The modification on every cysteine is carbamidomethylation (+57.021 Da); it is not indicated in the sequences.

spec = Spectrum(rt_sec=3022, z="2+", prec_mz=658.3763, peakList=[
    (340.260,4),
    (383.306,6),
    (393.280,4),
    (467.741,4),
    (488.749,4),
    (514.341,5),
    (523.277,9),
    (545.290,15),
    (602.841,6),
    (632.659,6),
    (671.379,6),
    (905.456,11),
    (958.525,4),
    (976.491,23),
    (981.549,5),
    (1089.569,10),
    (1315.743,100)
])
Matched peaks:
905.456: y8
976.491: y9
488.749: y9 2+
1089.569: y10
545.290: y10 2+
340.260: b3
671.379: b6
1315.743: p
Interpretation: LILAMERPTSGK, fairly high
Calculated monoisotopic mass: 1314.7330 Da
Mass error: +3.9 ppm
Neutral mass: 1314.738 Da

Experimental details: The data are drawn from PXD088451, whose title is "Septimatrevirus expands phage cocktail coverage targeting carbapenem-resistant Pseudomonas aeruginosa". Cleavage enzyme: trypsin. Instrument used: timsTOF HT.